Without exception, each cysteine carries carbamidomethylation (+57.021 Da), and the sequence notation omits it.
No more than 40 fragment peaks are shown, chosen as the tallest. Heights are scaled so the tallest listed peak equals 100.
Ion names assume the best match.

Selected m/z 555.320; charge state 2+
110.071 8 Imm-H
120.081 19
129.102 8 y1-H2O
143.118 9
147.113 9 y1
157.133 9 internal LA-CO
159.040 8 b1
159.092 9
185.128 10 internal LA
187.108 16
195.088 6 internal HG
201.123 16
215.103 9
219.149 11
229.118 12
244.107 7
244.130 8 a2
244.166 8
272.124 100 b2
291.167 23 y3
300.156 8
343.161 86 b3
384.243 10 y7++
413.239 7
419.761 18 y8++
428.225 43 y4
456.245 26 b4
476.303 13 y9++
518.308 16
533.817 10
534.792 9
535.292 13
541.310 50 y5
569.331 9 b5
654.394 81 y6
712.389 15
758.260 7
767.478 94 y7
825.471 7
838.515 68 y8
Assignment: (carb)-DLALIIHGSK - 85%
Elemental formula: C49H84N14O15 | Calculated mass: 1108.6241 Da | Backbone bonds with an ion: 8 of 9

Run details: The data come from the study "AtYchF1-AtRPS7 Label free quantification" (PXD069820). The sample analysed here came from Arabidopsis thaliana. Recorded for this sample: material: whole seedlings; time: 11 days old. enzyme=trypsin. Fragmentation was carried out by HCD, with Orbitrap Fusion Lumos as the instrument.